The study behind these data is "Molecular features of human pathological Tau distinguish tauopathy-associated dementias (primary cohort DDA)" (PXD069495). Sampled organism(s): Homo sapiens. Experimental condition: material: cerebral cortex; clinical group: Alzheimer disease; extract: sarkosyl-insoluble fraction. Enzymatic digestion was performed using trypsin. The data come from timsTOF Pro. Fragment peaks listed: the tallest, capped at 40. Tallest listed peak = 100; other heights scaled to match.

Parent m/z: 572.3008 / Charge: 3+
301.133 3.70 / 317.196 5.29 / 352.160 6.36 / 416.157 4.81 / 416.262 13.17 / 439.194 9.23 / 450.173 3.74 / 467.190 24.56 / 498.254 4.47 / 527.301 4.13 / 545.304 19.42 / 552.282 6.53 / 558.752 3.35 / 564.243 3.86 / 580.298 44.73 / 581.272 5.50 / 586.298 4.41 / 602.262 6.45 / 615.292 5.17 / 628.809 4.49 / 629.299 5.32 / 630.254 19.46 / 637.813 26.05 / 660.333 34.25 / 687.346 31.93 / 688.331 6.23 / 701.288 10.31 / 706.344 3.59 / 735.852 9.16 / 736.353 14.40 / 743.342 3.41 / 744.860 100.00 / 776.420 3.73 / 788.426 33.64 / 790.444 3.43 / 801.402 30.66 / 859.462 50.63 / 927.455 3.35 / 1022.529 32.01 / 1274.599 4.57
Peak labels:
| m/z | ion |
|---|---|
| 317.196 | y3 +AAR |
| 416.262 | y4 +V |
| 545.304 | y5 +E |
| 660.333 | y6 +D |
| 788.426 | y7 +K |
| 859.462 | y8 +A |
| 1022.529 | y9 +Y |
| 580.298 | y10 2+ +H |
| 637.813 | y11 2+ +N[Deamidated] |
| 687.346 | y12 2+ +V |
| 744.860 | y13 2+ +D |
| 801.402 | y14 2+ +I |
| 927.455 | b8 |
| 628.809 | y11-H2O 2+ |
| 629.299 | y11-NH3 2+ |
| 735.852 | y13-H2O 2+ |
| 736.353 | y13-NH3 2+ |
| 352.160 | internal VN[Deamidated]H |
| 416.157 | internal N[Deamidated]HY |
| 467.190 | internal DVN[Deamidated]H |
Interpretation: LIDVN[Deamidated]HYAKDEVAAR
Probability: 0.99
Mods: deamidation on N5; Explained intensity: 81%; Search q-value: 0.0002; Order not fixed by the main ion series: A13-R15